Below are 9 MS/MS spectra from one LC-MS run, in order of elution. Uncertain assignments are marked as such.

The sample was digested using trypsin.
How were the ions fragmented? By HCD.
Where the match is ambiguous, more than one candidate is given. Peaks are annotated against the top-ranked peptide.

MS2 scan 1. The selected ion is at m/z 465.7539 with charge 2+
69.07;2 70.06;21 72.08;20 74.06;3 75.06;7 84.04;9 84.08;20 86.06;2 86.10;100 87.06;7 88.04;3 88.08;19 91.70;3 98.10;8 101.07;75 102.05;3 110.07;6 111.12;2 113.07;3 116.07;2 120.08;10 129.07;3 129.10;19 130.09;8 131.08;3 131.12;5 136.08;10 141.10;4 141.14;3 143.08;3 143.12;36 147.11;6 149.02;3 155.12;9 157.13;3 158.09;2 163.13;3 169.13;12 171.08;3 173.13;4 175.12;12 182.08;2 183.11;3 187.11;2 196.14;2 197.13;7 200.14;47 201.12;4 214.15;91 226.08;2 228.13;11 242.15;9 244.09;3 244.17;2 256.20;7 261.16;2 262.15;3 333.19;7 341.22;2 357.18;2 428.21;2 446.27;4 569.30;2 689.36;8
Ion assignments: 86.10 is immonium L/I, 214.15 is a2, 101.07 is a1, 200.14 is int. LN-CO, 175.12 is y1, 228.13 is int. LN, 84.04 is immonium E-H2O, 242.15 is b2, 689.36 is y6, 87.06 is immonium N, 333.19 is y3, 446.27 is y4, 262.15 is y2, 129.07 is b1, 102.05 is immonium E, 244.09 is int. NE, 357.18 is int. LNE, 226.08 is int. NE-H2O, 158.09 is y1-NH3, 428.21 is int. NELA
Sequences that fit:
- (+57.02)-ALNELASR [likely, 65%]
- something unlisted [long shot, 35%]

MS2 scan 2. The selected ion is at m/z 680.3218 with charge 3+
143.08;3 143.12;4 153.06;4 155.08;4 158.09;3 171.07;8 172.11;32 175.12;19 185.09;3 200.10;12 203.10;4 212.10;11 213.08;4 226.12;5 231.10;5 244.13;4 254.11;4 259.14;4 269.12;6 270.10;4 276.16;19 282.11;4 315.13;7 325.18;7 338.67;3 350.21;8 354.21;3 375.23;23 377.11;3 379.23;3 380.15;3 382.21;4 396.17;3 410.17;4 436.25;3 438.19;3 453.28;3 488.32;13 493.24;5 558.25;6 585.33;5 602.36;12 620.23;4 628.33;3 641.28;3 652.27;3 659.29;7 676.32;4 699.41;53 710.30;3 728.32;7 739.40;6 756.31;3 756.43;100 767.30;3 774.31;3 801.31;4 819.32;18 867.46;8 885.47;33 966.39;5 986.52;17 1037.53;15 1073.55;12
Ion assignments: 756.43 is y7, 699.41 is y6, 885.47 is y8, 172.11 is a2, 375.23 is y3, 175.12 is y1, 276.16 is y2, 819.32 is b7, 986.52 is y9, 488.32 is y4, 602.36 is y5, 1073.55 is y10, 200.10 is b2, 212.10 is int. PN, 350.21 is y6(2+), 867.46 is y8-H2O, 325.18 is int. PNL, 315.13 is b3, 659.29 is b6, 558.25 is b5, 269.12 is int. GPN, 739.40 is y7-NH3, 585.33 is y5-NH3, 231.10 is int. TE, 966.39 is b8, 382.21 is int. GPNL, 244.13 is int. DK, 801.31 is b7-H2O, 410.17 is b7(2+), 213.08 is int. TE-H2O, 259.14 is y2-NH3, 155.08 is int. GP, 203.10 is int. TE-CO, 641.28 is b6-H2O, 158.09 is y1-NH3
Sequences that fit:
- (+57.02)-AADKDTC(+57.02)FSTEGPNLVTR [likely, 75%]
- something unlisted [long shot, 25%]

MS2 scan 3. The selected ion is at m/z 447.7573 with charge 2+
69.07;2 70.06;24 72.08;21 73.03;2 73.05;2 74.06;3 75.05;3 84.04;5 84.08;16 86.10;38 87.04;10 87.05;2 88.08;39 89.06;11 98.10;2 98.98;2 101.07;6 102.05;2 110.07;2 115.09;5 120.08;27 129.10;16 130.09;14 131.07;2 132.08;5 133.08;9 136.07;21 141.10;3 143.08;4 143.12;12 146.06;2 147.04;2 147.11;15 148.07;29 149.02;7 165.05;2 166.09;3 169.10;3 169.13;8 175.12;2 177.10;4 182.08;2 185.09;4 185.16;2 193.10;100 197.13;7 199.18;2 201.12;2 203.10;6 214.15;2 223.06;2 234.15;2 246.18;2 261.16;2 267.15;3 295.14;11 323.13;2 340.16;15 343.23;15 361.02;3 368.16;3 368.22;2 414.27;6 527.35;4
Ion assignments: 193.10 is a1, 86.10 is immonium L/I, 120.08 is immonium F, 70.06 is immonium P, 72.08 is immonium V, 136.07 is immonium Y, 84.08 is immonium K-NH3, 129.10 is y1-H2O, 340.16 is a2, 343.23 is y3, 147.11 is y1, 130.09 is y1-NH3, 169.13 is int. PV-CO, 197.13 is int. PV, 414.27 is y4, 527.35 is y5, 368.16 is b2, 141.10 is int. AP-CO, 169.10 is int. AP, 246.18 is y2, 261.16 is int. FI
Sequences that fit:
- (+57.02)-YFIAPVK [likely, 70%]
- something unlisted [long shot, 30%]

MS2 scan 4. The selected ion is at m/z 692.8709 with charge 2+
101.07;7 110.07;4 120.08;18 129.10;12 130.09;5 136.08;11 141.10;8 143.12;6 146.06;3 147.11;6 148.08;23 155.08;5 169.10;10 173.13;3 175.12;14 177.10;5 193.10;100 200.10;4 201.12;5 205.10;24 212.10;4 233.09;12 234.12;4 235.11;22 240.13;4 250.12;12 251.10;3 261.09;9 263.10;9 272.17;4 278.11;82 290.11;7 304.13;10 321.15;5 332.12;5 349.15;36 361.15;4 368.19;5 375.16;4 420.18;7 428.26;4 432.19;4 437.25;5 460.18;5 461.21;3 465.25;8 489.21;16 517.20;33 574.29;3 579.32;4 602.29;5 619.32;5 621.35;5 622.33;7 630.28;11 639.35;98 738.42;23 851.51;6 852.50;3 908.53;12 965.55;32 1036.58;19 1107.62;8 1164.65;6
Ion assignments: 193.10 is a1, 639.35 is y7, 278.11 is b2, 349.15 is b3, 965.55 is y11, 738.42 is y8, 1036.58 is y12, 175.12 is y1, 908.53 is y10, 250.12 is a2, 136.08 is immonium Y, 1107.62 is y13, 465.25 is int. PGGPGV, 622.33 is y7-NH3, 420.18 is b4, 1164.65 is y14, 851.51 is y9, 321.15 is a3, 155.08 is int. PG, 200.10 is int. GAA, 428.26 is y4, 212.10 is int. PGG
Sequences that fit:
- (+57.02)-YGAAGGLVPGGPGVR [likely, 75%]
- something unlisted [long shot, 25%]

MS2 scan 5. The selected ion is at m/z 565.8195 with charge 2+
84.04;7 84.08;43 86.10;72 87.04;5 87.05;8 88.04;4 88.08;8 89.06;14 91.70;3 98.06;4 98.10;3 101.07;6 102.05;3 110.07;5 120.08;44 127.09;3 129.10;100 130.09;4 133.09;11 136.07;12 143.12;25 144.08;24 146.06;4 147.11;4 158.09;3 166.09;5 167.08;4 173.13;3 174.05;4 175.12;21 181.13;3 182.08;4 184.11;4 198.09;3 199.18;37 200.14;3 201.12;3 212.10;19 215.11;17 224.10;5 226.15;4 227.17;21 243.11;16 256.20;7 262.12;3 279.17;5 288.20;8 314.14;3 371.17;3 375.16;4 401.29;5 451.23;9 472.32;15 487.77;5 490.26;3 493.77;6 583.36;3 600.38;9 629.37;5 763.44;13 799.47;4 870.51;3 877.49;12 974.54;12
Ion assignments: 129.10 is a1, 86.10 is immonium L/I, 199.18 is int. LL-CO, 175.12 is y1, 227.17 is int. LL, 212.10 is int. PN, 472.32 is y4, 763.44 is y6, 136.07 is immonium Y, 877.49 is y7, 974.54 is y8, 600.38 is y5, 87.05 is immonium N, 288.20 is y2, 84.04 is immonium Q-NH3, 101.07 is immonium Q, 401.29 is y3, 487.77 is y8(2+), 375.16 is int. PNY, 226.15 is a2, 184.11 is int. PN-CO, 583.36 is y5-NH3, 158.09 is y1-NH3
Sequences that fit:
- (+57.02)-VPNYQALLR [very likely, 90%]
PTMs: carbamidomethylation on the N-terminus
Theoretical neutral mass: 1129.6244 Da
Mass error: +0.0 ppm
Bond coverage: 8 of 8

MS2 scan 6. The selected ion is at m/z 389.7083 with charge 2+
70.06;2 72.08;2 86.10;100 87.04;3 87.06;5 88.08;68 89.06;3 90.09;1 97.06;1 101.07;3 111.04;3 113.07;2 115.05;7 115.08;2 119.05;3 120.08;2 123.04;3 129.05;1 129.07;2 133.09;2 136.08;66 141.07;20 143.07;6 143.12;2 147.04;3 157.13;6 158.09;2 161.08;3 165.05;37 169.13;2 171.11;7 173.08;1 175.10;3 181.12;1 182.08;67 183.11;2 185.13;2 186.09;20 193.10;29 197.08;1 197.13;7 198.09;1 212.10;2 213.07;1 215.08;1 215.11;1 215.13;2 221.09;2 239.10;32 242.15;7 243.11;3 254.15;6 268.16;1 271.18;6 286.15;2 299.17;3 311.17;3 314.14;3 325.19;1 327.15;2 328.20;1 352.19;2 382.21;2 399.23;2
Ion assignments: none made
Sequences that fit: unassigned

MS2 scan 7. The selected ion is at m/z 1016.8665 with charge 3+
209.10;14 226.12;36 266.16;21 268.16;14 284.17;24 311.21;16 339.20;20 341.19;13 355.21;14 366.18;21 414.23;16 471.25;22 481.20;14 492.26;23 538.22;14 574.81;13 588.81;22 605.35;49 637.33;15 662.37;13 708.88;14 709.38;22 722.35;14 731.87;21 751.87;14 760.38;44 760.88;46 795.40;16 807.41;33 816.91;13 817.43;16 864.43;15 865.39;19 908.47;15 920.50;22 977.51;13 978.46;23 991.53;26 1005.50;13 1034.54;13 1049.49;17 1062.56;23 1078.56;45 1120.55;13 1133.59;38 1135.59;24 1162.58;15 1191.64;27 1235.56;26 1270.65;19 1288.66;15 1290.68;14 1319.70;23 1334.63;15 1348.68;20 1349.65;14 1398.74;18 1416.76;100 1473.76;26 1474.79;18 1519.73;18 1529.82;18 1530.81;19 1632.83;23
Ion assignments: none made
Sequences that fit: unassigned

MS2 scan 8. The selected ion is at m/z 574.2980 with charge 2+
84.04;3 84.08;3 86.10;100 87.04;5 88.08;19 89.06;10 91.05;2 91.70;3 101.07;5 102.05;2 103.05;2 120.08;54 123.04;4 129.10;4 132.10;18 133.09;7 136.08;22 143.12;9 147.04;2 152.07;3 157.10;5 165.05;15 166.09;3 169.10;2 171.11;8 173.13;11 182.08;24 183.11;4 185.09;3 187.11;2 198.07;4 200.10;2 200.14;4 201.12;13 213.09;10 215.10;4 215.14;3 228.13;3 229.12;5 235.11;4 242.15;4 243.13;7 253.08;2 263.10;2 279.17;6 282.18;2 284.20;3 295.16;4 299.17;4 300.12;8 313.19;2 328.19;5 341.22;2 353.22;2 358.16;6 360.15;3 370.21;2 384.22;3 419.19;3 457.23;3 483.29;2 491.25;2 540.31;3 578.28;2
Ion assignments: 86.10 is immonium L/I, 120.08 is immonium F, 132.10 is y1, 201.12 is int. IS, 173.13 is int. IS-CO, 213.09 is int. PD, 300.12 is int. SPD, 243.13 is int. LE, 279.17 is y2, 358.16 is int. DLE, 157.10 is int. SP-CO, 229.12 is int. DL, 328.19 is b3, 235.11 is int. DF-CO, 183.11 is int. IS-H2O, 215.10 is b2, 84.04 is immonium E-H2O, 360.15 is int. PDF, 185.09 is int. SP, 215.14 is int. LE-CO, 457.23 is b4, 187.11 is a2, 102.05 is immonium E, 263.10 is int. DF, 578.28 is y5, 491.25 is y4
Sequences that fit:
- VDLEISPDFL [very likely, 85%]
- something unlisted [long shot, 15%]
PTMs: none
Theoretical neutral mass: 1146.5809 Da
Mass error: +0.5 ppm
Bond coverage: 7 of 9

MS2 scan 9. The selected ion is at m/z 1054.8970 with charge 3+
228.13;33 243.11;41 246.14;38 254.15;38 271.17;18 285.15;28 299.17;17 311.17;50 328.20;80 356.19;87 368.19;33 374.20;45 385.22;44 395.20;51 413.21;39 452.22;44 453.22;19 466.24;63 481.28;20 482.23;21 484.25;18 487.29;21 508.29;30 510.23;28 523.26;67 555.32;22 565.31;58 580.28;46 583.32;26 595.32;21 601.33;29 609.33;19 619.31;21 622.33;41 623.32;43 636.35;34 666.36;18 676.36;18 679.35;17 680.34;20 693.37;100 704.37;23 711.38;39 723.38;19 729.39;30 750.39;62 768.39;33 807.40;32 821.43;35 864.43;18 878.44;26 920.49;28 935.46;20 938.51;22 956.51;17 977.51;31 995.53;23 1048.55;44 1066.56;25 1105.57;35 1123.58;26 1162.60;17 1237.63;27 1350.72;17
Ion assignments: 466.24 is b5-H2O, 1048.55 is y18(2+), 1237.63 is y10, 619.31 is y10(2+), 484.25 is b5
Sequences that fit:
- AQNIGLENLLEVITSTVEETEKQSQIFK with an M+1 precursor [toss-up, 45%]
- something unlisted [toss-up, 55%]